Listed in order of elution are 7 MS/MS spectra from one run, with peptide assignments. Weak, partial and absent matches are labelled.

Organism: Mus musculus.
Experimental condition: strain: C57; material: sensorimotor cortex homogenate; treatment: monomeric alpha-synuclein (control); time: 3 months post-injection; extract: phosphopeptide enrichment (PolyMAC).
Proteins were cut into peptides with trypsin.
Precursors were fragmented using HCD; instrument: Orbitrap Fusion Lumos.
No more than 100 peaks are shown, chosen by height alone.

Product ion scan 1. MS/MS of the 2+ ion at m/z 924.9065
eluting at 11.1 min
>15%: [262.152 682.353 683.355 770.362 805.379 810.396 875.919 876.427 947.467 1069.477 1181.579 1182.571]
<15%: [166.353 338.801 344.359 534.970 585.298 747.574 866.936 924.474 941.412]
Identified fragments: 262.152: y2+ +SR; 585.298: y5+ +PPE; 682.353: y6+ +P; 810.396: y7+ +Q; 947.467: y8+ +H; 1181.579: y10+ +PH; 770.362: y14++; 941.412: b10-H3PO4+; 1069.477: b11-H3PO4+; 875.919: precursor-H3PO4++; 683.355: y6+ isotope; 876.427: precursor-H3PO4++ isotope
Match: AAS[+79.9663]SEAAPHHQPPPESR
Match confidence: medium, 80%
Runners-up: AASS[+79.9663]EAAPHHQPPPESR (very low, 10%)
The peaks do not settle the modification site.
Observed mass: 1847.798 Da

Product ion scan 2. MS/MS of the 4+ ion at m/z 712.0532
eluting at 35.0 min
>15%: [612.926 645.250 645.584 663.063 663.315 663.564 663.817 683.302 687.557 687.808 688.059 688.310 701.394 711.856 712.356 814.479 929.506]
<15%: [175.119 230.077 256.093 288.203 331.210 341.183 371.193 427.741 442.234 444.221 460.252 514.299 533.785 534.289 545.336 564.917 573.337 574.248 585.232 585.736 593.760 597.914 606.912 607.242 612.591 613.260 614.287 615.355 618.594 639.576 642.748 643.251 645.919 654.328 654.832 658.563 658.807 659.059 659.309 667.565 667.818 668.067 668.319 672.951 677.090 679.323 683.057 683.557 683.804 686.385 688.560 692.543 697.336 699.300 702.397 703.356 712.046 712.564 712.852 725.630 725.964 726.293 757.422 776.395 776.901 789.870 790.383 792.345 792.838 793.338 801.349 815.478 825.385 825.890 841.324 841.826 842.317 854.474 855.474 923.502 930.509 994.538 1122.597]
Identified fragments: 175.119: y1+ +R; 331.210: y3+ +GV; 460.252: y4+ +E; 573.337: y5+ +I; 701.394: y6+ +Q; 814.479: y7+ +I; 929.506: y8+ +D; 533.785: y9++ +H; 444.221: b4+; 585.232: b10++; 642.748: b11++ +D; 593.760: b11-H3PO4++; 841.324: b16-H3PO4++; 687.557: precursor-H3PO4++++; 712.046: precursor++++; 371.193: QIE internal; 534.289: y9++ isotope; 585.736: b10++ isotope; 643.251: b11++ isotope; 687.808: precursor-H3PO4++++ isotope; 688.059: precursor-H3PO4++++ 2nd isotope; 688.310: precursor-H3PO4++++ 3rd isotope; 702.397: y6+ isotope; 815.478: y7+ isotope; 841.826: b16-H3PO4++ isotope; 930.509: y8+ isotope
Match: RTGES[+79.9663]ARSEDDAAS[+79.9663]GEHDIQIEGVR
Match confidence: low, 50%
Runners-up: RTGESARS[+79.9663]EDDAAS[+79.9663]GEHDIQIEGVR (low, 45%)
The peaks do not settle the modification site.
Observed mass: 2844.184 Da

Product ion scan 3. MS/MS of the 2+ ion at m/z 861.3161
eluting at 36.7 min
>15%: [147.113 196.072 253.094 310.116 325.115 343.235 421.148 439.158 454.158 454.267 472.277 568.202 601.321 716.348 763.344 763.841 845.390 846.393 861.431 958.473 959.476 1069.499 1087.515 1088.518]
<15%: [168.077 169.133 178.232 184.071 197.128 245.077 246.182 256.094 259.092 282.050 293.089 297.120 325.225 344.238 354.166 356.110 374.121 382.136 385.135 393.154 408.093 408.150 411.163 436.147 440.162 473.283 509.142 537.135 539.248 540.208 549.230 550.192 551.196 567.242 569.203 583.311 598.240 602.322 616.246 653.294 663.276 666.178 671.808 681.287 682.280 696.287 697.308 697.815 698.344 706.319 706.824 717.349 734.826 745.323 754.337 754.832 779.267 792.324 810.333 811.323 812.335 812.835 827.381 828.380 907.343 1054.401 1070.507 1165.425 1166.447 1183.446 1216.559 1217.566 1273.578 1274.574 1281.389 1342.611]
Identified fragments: 147.113: y1+ +K; 246.182: y2+ +V; 343.235: y3+ +P; 472.277: y4+ +E; 601.321: y5+ +E; 716.348: y6+ +D; 845.390: y7+ +E; 958.473: y8+ +L; 1087.515: y9+ +E; 1216.559: y10+ +E; 1273.578: y11+ +G; 282.050: b3+ +GGS[+79.9663]; 325.225: y3-H2O+; 454.267: y4-H2O+; 583.311: y5-H2O+; 698.344: y6-H2O+; 827.381: y7-H2O+; 1069.499: y9-H2O+; 1342.611: y12-H3PO4+; 671.808: y12-H3PO4++; 184.071: b3-H3PO4+; 408.093: b5-H3PO4+; 537.135: b6-H3PO4+; 666.178: b7-H3PO4+; 779.267: b8-H3PO4+; 812.335: precursor-H3PO4++; 169.133: PV-CO internal; 197.128: PV internal; 245.077: ED internal; 259.092: EE internal; 356.110: EDE-H2O internal; 374.121: EDE internal; 344.238: y3+ isotope; 473.283: y4+ isotope; 602.322: y5+ isotope; 717.349: y6+ isotope; 812.835: precursor-H3PO4++ isotope; 828.380: y7-H2O+ isotope; 846.393: y7+ isotope; 959.476: y8+ isotope; 1070.507: y9-H2O+ isotope; 1088.518: y9+ isotope; 1217.566: y10+ isotope; 1274.574: y11+ isotope
Match: GGS[+79.9663]S[+79.9663]GEELEDEEPVK
Match confidence: high, 99%
Mods: phosphorylation on S3 and phosphorylation on S4
Theoretical neutral mass: 1720.6118 Da
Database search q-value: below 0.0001
Observed mass: 1720.618 Da
Residues whose order the peaks leave open: G1-S3

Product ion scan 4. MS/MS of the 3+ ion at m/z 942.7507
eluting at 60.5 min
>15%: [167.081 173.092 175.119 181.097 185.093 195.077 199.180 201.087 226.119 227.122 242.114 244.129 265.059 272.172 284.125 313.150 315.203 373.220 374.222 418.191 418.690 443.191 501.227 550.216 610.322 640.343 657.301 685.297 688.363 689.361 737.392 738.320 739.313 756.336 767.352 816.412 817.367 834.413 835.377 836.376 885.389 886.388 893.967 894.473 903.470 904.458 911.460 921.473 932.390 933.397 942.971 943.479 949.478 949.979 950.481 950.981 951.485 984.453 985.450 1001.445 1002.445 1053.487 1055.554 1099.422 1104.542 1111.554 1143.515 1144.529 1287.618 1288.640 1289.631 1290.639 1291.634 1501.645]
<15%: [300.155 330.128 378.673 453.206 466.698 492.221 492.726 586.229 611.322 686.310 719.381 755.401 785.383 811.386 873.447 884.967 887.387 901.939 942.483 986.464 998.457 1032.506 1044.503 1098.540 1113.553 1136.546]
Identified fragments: 175.119: y1+ +R; 373.220: y3+ +PT; 738.320: y6+ +PST[+79.9663]; 835.377: y7+ +P; 418.191: y7++; 1099.422: y9+ +PS[+79.9663]; 550.216: y9++; 911.460: b9+; 1111.554: b11+ +AE; 640.343: y6-H3PO4+; 737.392: y7-H3PO4+; 817.367: y7-H2O+; 1001.445: y9-H3PO4+; 501.227: y9-H3PO4++; 199.180: a2+; 242.114: SGP internal; 300.155: VAE internal; 330.128: AEE internal; 586.229: PSSGPC[+57.0215] internal; 374.222: y3+ isotope; 418.690: y7++ isotope; 836.376: y7+ isotope; 1002.445: y9-H3PO4+ isotope
Match: LLPSSGPC[+57.0215]VAEVSTAEEPS[+79.9663]PPST[+79.9663]PTR
Match confidence: medium, 70%
Runners-up: LLPSSGPC[+57.0215]VAEVSTAEEPS[+79.9663]PPS[+79.9663]TPTR (very low, 20%)
The peaks do not settle the modification site.
Observed mass: 2825.230 Da

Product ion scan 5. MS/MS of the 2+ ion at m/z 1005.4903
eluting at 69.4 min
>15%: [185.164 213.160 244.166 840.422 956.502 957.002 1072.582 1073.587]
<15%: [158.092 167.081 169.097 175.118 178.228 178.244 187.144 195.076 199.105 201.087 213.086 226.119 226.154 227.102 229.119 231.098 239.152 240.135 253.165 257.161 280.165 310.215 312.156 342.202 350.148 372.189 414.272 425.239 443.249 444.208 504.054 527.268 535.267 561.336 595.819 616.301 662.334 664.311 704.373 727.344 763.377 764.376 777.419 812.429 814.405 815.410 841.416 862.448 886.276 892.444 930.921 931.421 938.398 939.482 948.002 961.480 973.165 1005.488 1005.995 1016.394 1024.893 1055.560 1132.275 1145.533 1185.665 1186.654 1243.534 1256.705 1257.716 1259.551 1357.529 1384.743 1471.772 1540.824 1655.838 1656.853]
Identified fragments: 175.118: y1+ +R; 535.267: y4+ +SC[+57.0215]I; 664.311: y5+ +E; 763.377: y6+ +V; 862.448: y7+ +V; 1072.582: y9+ +PL; 1185.665: y10+ +I; 1256.705: y11+ +A; 1384.743: y12+ +Q; 1471.772: y13+ +S; 257.161: b2+ +KQ; 372.189: b3+ +D; 938.398: b8+; 158.092: y1-NH3+; 1055.560: y9-NH3+; 1540.824: y14-H3PO4+; 1655.838: y15-H3PO4+; 892.444: y16-H3PO4++; 239.152: b2-H2O+; 240.135: b2-NH3+; 727.344: b7-H3PO4+; 840.422: b8-H3PO4+; 956.502: precursor-H3PO4++; 1005.488: precursor++; 185.164: LV-CO internal; 213.160: LV internal; 229.119: VE internal; 310.215: PLV internal; 764.376: y6+ isotope; 957.002: precursor-H3PO4++ isotope; 1005.995: precursor++ isotope; 1073.587: y9+ isotope; 1257.716: y11+ isotope; 1656.853: y15-H3PO4+ isotope
Match: KQDS[+79.9663]SQAIPLVVESC[+57.0215]IR
Match confidence: medium, 75%
Runners-up: KQDSS[+79.9663]QAIPLVVESC[+57.0215]IR (very low, 20%)
The peaks do not settle the modification site.
Observed mass: 2008.966 Da

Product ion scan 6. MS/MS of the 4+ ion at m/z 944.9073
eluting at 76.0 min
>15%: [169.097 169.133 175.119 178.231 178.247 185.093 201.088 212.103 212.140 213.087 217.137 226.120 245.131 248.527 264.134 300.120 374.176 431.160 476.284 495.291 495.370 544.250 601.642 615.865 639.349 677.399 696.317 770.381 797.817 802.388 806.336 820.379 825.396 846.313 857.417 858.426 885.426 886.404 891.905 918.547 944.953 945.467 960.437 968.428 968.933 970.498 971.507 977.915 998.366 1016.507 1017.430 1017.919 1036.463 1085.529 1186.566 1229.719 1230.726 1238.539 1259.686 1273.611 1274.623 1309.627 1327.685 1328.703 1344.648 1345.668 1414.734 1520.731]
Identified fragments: 175.119: y1+ +R; 476.284: y4+ +TLS; 639.349: y5+ +Y; 770.381: y6+ +M; 857.417: y7+ +S; 970.498: y8+ +I; 1085.529: y9+ +D; 1186.566: y10+ +T; 1273.611: y11+ +S; 1344.648: y12+ +A; 544.250: b6-H3PO4+; 998.366: b10-H3PO4+; 846.313: b16-H2O++; 1017.430: b22-H3PO4++; 212.103: PGG internal; 858.426: y7+ isotope; 971.507: y8+ isotope; 1274.623: y11+ isotope
Match: SSSRGS[+79.9663]SEAS[+79.9663]PSRDASPGGPGGPGFASTDISMYTLSR
Match confidence: very low, 10%
Runners-up: SSS[+79.9663]RGSSEAS[+79.9663]PSRDASPGGPGGPGFASTDISMYTLSR (very low, 10%); S[+79.9663]SSRGSSEAS[+79.9663]PSRDASPGGPGGPGFASTDISMYTLSR (very low, 10%); SS[+79.9663]SRGSSEAS[+79.9663]PSRDASPGGPGGPGFASTDISMYTLSR (very low, 10%); another sequence or form (low, 60%)
The peaks do not settle the modification site.
Observed mass: 3775.600 Da

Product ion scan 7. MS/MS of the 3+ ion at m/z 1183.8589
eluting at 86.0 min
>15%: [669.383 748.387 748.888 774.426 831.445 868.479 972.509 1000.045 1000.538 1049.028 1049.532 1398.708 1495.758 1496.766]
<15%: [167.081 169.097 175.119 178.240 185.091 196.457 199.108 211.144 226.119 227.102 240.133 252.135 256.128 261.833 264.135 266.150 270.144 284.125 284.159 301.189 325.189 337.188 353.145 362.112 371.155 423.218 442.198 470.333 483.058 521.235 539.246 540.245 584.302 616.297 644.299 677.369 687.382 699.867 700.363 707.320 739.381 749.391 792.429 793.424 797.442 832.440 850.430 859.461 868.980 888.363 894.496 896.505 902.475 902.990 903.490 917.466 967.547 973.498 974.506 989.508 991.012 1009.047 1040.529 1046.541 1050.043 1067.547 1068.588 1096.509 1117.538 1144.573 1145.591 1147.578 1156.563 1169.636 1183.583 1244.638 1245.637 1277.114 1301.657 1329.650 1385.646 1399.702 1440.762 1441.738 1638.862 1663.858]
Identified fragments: 175.119: y1+ +R; 669.383: y5+; 797.442: y6+ +Q; 896.505: y7+ +V; 967.547: y8+ +A; 1068.588: y9+ +T; 1169.636: y10+ +T; 868.479: y16++; 1049.028: y19++ +PPS[+79.9663]; 888.363: b8+; 902.990: y17-H3PO4++; 1000.045: y19-H3PO4++; 1040.529: y19-NH3++; 256.128: PTG internal; 284.125: GPE internal; 325.189: VQP internal; 362.112: PPS[+79.9663] internal; 868.980: y16++ isotope; 903.490: y17-H3PO4++ isotope; 1049.532: y19++ isotope; 1050.043: y19++ 2nd isotope
Match: LSEEGQEDS[+79.9663]GPEDPPS[+79.9663]PPTGTLTTAVQPFHLR
Match confidence: medium, 70%
Runners-up: LS[+79.9663]EEGQEDSGPEDPPS[+79.9663]PPTGTLTTAVQPFHLR (very low, 20%); another sequence or form (very low, 10%)
The peaks do not settle the modification site.
Observed mass: 3548.555 Da